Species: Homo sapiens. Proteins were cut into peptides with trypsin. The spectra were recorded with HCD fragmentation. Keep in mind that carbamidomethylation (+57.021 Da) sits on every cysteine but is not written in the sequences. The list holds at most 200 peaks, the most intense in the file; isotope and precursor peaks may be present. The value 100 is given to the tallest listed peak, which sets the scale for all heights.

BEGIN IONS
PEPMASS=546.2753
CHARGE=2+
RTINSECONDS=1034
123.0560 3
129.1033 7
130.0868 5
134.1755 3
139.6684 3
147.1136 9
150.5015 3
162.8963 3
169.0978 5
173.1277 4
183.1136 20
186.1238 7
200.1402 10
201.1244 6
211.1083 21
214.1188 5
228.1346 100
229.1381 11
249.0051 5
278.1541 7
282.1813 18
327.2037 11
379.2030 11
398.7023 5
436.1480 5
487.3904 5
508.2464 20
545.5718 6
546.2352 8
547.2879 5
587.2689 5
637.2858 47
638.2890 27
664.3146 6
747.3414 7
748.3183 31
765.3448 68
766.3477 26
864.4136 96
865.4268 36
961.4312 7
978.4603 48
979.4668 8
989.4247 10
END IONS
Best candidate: LNVQEETMK
Reliability: confident, 99%
Not ruled out: -
Chemical formula: C45H78N12O17S
Calculated mass: 1090.5329 Da
Precursor mass error: +2.9 ppm
Matched intensity: 78%
Bonds covered: 8 of 8
Species: Homo sapiens
Stretches of unproven order: none
Annotated peaks: 129.1033 y(1)-H2O, 130.0868 y(1)-NH3, 147.1136 y(1), 186.1238 int NV-CO, 200.1402 a(2), 211.1083 b(2)-NH3, 214.1188 int NV, 228.1346 b(2), 229.1381 b(2) isotope, 278.1541 y(2), 327.2037 b(3), 379.2030 y(3), 508.2464 y(4), 637.2858 y(5), 638.2890 y(5) isotope, 747.3414 y(6)-H2O, 748.3183 y(6)-NH3, 765.3448 y(6), 766.3477 y(6) isotope, 864.4136 y(7), 961.4312 y(8)-NH3, 978.4603 y(8), 979.4668 y(8) isotope